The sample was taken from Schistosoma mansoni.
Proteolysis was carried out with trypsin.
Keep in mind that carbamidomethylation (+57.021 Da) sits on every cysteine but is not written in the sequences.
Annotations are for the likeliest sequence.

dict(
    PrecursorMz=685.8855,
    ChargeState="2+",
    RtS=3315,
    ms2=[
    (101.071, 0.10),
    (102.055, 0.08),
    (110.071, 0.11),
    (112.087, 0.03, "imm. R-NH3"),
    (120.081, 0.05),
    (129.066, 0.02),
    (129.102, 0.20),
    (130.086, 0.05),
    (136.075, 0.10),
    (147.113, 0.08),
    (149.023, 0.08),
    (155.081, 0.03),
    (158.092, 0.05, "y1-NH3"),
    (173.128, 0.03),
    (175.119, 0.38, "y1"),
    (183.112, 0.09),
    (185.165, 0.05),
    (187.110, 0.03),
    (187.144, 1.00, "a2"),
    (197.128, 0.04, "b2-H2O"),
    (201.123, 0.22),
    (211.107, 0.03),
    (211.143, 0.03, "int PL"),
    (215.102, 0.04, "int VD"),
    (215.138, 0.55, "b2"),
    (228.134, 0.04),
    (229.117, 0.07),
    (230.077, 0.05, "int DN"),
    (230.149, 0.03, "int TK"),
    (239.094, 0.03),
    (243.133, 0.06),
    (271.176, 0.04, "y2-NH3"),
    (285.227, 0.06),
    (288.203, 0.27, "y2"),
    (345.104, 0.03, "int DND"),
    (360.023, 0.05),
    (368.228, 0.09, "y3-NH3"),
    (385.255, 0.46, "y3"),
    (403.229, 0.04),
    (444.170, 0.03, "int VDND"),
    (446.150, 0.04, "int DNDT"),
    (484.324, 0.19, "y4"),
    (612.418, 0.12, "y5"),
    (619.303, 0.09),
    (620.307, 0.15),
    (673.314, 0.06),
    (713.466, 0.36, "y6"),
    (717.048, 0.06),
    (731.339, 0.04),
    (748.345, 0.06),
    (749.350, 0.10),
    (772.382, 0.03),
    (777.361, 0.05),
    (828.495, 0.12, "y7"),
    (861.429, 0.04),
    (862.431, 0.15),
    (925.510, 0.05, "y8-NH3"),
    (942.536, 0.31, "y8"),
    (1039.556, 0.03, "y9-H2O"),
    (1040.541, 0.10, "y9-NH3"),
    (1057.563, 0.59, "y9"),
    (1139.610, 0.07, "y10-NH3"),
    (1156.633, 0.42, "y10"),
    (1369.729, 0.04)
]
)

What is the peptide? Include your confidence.
TLVDNDTKVPLR [99%]